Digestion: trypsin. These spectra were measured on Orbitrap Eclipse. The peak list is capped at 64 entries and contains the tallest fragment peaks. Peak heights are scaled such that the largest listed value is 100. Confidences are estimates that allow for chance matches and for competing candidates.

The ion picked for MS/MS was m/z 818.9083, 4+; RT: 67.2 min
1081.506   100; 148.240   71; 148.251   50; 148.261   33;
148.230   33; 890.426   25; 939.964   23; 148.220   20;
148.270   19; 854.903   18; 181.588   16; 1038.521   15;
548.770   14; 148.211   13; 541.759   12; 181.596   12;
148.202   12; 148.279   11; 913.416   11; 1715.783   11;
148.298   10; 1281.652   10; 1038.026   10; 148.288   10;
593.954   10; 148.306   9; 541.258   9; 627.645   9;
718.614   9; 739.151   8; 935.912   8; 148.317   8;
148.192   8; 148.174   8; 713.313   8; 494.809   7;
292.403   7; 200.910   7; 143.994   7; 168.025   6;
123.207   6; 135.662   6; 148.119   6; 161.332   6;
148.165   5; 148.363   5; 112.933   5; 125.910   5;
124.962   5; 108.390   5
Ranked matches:
1. M[Oxidation]KKTAEDYLGEPVTEAVITVPAYFNDAQR - tentative
Annotated peaks: 541.258 is y9^2, 548.770 is b9^2, 593.954 is b16^3, 854.903 is b15^2, 890.426 is b16^2, 913.416 is y7, 939.964 is b17^2, 1038.026 is b19-H2O^2, 1038.521 is b19-NH3^2, 1081.506 is y9